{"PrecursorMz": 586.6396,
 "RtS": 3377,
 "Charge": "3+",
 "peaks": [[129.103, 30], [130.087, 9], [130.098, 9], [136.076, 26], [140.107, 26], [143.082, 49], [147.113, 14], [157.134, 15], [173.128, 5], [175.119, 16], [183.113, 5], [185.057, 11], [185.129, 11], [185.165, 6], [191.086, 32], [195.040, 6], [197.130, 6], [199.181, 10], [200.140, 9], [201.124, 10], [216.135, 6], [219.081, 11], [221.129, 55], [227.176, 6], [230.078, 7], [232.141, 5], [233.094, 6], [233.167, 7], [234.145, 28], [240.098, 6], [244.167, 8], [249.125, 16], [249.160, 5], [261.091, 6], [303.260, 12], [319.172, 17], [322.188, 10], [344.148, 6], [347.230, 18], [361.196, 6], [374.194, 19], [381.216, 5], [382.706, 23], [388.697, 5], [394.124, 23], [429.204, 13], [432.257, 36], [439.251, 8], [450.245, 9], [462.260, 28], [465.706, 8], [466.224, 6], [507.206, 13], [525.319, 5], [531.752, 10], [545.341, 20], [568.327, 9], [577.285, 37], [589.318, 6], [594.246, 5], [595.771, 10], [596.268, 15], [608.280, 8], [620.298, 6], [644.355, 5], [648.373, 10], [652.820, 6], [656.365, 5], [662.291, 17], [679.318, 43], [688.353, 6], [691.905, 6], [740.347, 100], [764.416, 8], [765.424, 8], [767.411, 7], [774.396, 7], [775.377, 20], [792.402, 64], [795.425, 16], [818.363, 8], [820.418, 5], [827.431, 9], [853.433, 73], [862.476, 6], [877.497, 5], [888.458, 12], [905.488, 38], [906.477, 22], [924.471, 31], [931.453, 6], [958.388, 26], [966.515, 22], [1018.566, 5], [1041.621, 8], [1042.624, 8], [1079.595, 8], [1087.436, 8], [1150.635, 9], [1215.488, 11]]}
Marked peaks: 740.347 y6; 853.433 y7; 792.402 b7; 679.318 b6; 905.488 b8; 577.285 y5; 129.103 y1-H2O; 234.145 y2; 462.260 y4; 136.076 immonium Y; 394.124 int. YDD; 966.515 y8; 775.377 b7-NH3; 347.230 y3; 662.291 b6-NH3; 147.113 y1; 888.458 b8-NH3; 322.188 int. HAL; 130.087 y1-NH3; 450.245 int. GK[Propionyl]HA; 1150.635 y10; 608.280 b5; 1079.595 y9; 230.078 b2; 774.396 b7-H2O; 216.135 y2-H2O; 344.148 int. DDL; 877.497 a8; 1018.566 b9; 644.355 y11++
Ranked matches:
  DNGK[Propionyl]HALIIYDDLSK, good, 90%
Modifications: propionylation on K4 | Error: -1.5 ppm | Intensity explained: 45% | Backbone bonds with an ion: 12 of 14 | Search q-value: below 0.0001 | From protein: ATP synthase F(1) complex subunit alpha, mitochondrial (ATP5F1A, P25705) | Species: Homo sapiens | Precursor neutral mass: 1756.897 Da | Residues the ladder does not order: D1-N2, G3-K4

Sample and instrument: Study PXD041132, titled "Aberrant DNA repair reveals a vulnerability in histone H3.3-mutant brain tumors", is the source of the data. Species of origin: Homo sapiens. Sample conditions: strain: U2OS; material: cells (histone gel bands from total extract). For digestion, trypsin was used. Instrument: Q Exactive HF, HCD.